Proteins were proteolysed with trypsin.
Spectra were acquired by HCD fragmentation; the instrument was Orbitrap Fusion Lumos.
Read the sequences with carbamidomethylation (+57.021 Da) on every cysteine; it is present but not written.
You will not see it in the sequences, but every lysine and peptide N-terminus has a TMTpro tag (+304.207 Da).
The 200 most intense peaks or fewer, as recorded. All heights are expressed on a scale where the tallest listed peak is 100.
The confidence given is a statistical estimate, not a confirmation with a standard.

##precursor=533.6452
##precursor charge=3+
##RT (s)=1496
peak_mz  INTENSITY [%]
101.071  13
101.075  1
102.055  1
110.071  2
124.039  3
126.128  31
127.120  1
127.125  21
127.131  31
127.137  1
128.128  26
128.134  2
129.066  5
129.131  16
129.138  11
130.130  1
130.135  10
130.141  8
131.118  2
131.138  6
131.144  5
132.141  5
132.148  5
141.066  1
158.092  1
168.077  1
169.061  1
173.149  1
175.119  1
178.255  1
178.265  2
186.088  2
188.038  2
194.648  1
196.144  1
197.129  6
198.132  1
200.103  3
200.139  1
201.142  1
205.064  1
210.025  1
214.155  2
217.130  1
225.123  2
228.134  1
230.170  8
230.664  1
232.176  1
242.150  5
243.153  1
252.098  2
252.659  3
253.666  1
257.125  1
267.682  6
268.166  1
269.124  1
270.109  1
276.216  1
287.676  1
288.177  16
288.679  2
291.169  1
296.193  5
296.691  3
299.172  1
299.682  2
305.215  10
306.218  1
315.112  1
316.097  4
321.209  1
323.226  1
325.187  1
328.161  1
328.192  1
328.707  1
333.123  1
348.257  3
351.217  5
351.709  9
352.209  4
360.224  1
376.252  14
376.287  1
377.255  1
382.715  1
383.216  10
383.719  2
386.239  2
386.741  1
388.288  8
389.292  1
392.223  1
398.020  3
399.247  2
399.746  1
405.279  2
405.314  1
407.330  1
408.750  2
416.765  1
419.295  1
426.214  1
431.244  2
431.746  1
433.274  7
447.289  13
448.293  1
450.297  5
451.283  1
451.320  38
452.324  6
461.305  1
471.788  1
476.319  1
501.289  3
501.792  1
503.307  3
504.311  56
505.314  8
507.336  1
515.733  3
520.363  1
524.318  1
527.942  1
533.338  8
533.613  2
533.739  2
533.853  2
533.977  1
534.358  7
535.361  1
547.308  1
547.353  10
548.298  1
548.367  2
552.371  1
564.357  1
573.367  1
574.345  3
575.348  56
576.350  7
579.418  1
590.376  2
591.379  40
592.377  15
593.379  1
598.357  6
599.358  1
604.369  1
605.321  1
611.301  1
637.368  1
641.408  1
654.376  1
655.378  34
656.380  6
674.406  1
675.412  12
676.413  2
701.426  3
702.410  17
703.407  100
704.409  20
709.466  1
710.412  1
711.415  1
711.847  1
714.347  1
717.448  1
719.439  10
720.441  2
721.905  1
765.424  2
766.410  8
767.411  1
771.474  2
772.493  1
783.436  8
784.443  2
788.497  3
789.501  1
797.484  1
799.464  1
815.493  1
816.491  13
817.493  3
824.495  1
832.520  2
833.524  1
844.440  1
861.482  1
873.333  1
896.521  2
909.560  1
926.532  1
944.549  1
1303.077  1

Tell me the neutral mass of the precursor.
The neutral mass is 1597.914 Da, from (m/z − 1.00728) × 3.

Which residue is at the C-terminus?
K, that is, lysine.

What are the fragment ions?
y1 +K at 451.320; y2 +M[+15.9949] at 598.357; y2²⁺ at 299.682; y3 +G at 655.378; y3²⁺ at 328.192; y4 +Q at 783.436; y4²⁺ at 392.223; y5 +I at 896.521; b1 +A at 376.252; b2 +A at 447.289; b3 +G at 504.311; b4 +A at 575.348; b5 +Q at 703.407; b6 +I at 816.491; b7 +Q at 944.549; y2-CH4SO at 534.358; y2-CH4SO²⁺ at 267.682; y2-NH3²⁺ at 291.169; y3-CH4SO at 591.379; y3-H2O at 637.368; y3-CH4SO²⁺ at 296.193; y4-CH4SO at 719.439; y4-H2O at 765.424; y4-NH3 at 766.410; y4-CH4SO²⁺ at 360.224; y5-CH4SO at 832.520; b6-NH3 at 799.464; b7-H2O at 926.532; a1 at 348.257; a2 at 419.295; a3 at 476.319; a4 at 547.353; a5 at 675.412; a6 at 788.497; AG internal at 129.066; QG-CO internal at 158.092; QG internal at 186.088; AQ internal at 200.103; GM[+15.9949] internal at 205.064; QI-CO internal at 214.155; QI internal at 242.150; GAQ internal at 257.125; IQG internal at 299.172; AGAQ internal at 328.161; QGM[+15.9949] internal at 333.123; Imm-Q at 101.071; cleaved tag at 305.215; reporter at 126.128; reporter at 127.120; reporter at 127.125; reporter at 127.131; reporter at 127.137; reporter at 128.128; reporter at 128.134; reporter at 129.131; reporter at 129.138; reporter at 130.130; reporter at 130.135; reporter at 130.141; reporter at 131.138; reporter at 131.144; reporter at 132.141; reporter at 132.148; QI internal 13C at 243.153; cleaved tag 13C at 306.218; b1 13C at 377.255; b2 13C at 448.293; y1 13C at 452.324; b3 13C at 505.314; y2-CH4SO 13C at 535.361; b4 13C at 576.350; y3-CH4SO 13C at 592.377; y3-CH4SO 13C2 at 593.379; y2 13C at 599.358; y3 13C at 656.380; a5 13C at 676.413; b5 13C at 704.409; y4-CH4SO 13C at 720.441; y4-NH3 13C at 767.411; y4 13C at 784.443; a6 13C at 789.501; b6 13C at 817.493; y5-CH4SO 13C at 833.524

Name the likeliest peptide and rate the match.
* AAGAQIQGM[+15.9949]K (very high)

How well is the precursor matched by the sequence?
Expected m/z 533.6442; deviation +1.9 ppm.